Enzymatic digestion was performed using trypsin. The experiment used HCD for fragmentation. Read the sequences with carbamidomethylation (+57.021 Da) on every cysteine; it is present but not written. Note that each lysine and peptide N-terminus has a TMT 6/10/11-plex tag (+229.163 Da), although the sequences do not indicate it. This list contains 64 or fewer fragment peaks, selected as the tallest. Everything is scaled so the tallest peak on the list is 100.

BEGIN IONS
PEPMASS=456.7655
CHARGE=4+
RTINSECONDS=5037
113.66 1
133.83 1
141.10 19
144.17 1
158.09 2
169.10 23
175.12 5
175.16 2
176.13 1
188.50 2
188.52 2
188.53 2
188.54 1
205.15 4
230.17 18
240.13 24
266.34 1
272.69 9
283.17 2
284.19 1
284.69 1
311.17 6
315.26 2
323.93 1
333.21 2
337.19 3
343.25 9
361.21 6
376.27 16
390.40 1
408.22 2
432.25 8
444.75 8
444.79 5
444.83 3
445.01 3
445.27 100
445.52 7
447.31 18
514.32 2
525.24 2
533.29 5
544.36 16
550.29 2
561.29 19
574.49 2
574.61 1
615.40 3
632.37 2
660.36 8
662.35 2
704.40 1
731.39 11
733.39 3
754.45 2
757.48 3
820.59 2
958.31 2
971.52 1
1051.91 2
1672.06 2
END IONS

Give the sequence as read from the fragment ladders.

In neutral form, the 4+ precursor at m/z 456.7655 has a mass of 1823.033 Da.

From a start of water plus a proton (19.018), the y ions read from the C-terminal end:
y1 376.27: +357.25 = K(+229.16)
y2 447.31: +71.04 = A
y3 544.36: +97.05 = P
y4 615.40: +71.04 = A
y6 757.48: +142.08 = a mass that would fit A + A
Subtract the last y ion from the whole peptide (MH+): 1066.56 = a gap of unknown composition

b ladder, read from the N-terminal end, beginning with a proton (1.007):
b1 361.21: +360.20 = M with the terminal +229.16
b2 432.25: +71.04 = A
b3 561.29: +129.04 = E
b4 660.36: +99.07 = V
b5 731.39: +71.03 = A

Joining the ladders at b 731.39 and y 757.48: 336.18 = a gap of unknown composition

Sequence with mass gaps: MAEVA[336.18 Da][142.08 Da]APAK.

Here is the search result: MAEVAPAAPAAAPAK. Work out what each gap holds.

336.18 = PAAP (calculated 336.180)
142.08 = AA (calculated 142.074)
Peptide mass: 1823.038 Da (calculated).

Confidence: high
Fragment ions:
376.27 y1
447.31 y2
544.36 y3
272.69 y3(2+)
615.40 y4
757.48 y6
361.21 b1
432.25 b2
561.29 b3
660.36 b4
731.39 b5
333.21 a1
533.29 a3
632.37 a4
240.13 APA internal
311.17 APAA internal
337.19 PAAP internal
408.22 PAAPA internal
230.17 tag ion